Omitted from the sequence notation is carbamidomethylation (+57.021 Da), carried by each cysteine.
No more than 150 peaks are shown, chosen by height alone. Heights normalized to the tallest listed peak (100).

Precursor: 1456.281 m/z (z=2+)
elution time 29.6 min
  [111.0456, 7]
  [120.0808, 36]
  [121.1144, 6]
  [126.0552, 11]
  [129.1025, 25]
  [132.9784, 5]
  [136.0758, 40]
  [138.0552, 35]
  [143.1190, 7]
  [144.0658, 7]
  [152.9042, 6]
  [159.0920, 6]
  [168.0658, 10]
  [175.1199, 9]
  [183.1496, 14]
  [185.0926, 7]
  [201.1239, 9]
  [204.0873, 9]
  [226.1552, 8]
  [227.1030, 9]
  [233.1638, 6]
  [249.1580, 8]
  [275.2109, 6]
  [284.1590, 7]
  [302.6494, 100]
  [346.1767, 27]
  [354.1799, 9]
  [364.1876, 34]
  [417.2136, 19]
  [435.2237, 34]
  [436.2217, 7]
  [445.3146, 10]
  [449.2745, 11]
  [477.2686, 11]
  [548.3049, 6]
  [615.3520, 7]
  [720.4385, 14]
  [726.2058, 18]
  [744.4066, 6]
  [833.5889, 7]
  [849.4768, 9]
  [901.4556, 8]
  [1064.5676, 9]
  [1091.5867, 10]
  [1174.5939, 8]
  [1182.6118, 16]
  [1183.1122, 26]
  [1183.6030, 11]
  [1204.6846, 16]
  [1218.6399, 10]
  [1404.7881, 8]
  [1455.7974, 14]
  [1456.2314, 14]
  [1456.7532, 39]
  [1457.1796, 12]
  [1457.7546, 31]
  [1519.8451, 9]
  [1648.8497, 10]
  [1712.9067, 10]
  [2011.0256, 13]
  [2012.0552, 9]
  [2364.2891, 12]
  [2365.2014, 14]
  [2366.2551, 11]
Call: ISYIAPAGQYSLQDTVLELEFQGIKK (probable)
Modified residues: none
Molecular formula: C134H211N31O41
Monoisotopic mass: 2910.5379 Da
Backbone bonds with an ion: 12 of 25
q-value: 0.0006
Protein's organism: Brachypodium distachyon
Fragment assignments:
y(2): 275.2109
y(4): 445.3146
y(6): 720.4385
y(7): 849.4768
y(9): 1091.5867
y(10): 1204.6846
y(12): 1404.7881
y(13): 1519.8451
y(21): 2364.2891
y(21)^2: 1182.6118
b(2): 201.1239
b(3): 364.1876
b(4): 477.2686
b(5): 548.3049
y(1)-H2O: 129.1025
b(3)-H2O: 346.1767
a(4): 449.2745
SYIA internal: 435.2237
F immonium: 120.0808
Y immonium: 136.0758
y(21)^2 M+1: 1183.1122

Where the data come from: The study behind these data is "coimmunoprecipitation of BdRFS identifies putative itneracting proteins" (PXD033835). This one is from Brachypodium distachyon. Recorded for this sample: material: leaf; health: healthy; extract: co-immunoprecipitation eluate, in-gel trypsin digest. The sample was digested using trypsin. Precursors were fragmented using HCD; instrument: Q Exactive HF.